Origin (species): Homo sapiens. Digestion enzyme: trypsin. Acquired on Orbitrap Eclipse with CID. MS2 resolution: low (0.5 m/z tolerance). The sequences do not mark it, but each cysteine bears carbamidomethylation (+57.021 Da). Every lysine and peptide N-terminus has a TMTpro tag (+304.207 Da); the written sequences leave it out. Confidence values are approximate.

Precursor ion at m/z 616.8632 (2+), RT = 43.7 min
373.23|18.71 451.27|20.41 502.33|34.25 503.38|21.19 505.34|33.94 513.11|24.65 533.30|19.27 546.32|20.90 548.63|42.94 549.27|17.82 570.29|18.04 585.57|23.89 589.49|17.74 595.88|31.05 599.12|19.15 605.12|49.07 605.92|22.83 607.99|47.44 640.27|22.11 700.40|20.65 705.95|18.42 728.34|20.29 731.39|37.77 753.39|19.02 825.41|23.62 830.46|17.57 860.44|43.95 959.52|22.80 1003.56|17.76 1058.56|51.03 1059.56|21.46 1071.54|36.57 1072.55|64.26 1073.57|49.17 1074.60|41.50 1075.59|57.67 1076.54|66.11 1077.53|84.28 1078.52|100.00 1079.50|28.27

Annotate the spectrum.
- y3, 373.23
- y4, 502.33
- y6, 728.34
- b2, 505.34
- b4, 731.39
- b5, 860.44
- b6, 959.52
- b7, 1058.56
- parent-H2O(2+), 607.99
- b7+i, 1059.56

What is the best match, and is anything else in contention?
{"SLPEEVVR": 0.99}

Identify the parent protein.
E3 ubiquitin-protein ligase BRE1B (RNF40, O75150), residues 376 to 383.

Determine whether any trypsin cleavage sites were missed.
Count: 0.